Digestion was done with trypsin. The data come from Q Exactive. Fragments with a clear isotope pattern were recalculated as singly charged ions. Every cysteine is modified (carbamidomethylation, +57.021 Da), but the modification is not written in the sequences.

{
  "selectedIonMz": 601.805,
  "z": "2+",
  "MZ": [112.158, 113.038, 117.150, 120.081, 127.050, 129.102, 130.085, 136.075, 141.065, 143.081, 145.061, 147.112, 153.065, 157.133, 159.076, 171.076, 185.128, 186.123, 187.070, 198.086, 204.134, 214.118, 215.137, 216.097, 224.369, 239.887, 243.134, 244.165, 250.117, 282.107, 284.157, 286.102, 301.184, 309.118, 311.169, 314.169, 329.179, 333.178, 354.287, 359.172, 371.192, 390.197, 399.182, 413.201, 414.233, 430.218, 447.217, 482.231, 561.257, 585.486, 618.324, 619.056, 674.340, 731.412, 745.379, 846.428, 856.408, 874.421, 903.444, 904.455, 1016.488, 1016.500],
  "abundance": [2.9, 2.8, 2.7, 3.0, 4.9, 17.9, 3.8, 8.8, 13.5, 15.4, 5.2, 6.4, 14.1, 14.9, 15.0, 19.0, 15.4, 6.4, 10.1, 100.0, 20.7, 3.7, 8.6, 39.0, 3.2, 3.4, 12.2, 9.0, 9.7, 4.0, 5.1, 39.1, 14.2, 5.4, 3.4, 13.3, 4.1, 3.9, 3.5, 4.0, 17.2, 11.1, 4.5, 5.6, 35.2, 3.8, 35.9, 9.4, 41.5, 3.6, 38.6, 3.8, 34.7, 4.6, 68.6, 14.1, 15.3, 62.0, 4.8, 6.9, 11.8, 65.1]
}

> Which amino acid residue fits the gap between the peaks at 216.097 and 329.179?
The step is 113.082; leucine or isoleucine (L/I) has residue mass 113.084 and matches it.

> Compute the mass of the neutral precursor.
Applying (m/z − 1.00728) × 2 yields 1201.595 Da.

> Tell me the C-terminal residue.
Lysine, written K.

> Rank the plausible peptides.
GSALEALNGGEGK (99%)

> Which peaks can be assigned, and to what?
147.112 is y1+ | 204.134 is y2+ | 333.178 is y3+ | 390.197 is y4+ | 447.217 is y5+ | 561.257 is y6+ | 674.340 is y7+ | 745.379 is y8+ | 874.421 is y9+ | 145.061 is b2+ | 216.097 is b3+ | 329.179 is b4+ | 129.102 is y1-H2O+ | 130.085 is y1-NH3+ | 186.123 is y2-H2O+ | 856.408 is y9-H2O+ | 127.050 is b2-H2O+ | 198.086 is b3-H2O+ | 311.169 is b4-H2O+ | 301.184 is a4+ | 141.065 is int. SA-H2O | 157.133 is int. AL-CO | 159.076 is int. SA | 185.128 is int. AL | 187.070 is int. GE | 215.137 is int. LE-CO | 243.134 is int. LE | 314.169 is int. ALE

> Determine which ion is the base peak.
The ion b3-H2O+ accounts for m/z 198.086: the first 3 residues (GSA), charge 1+ after loss of water.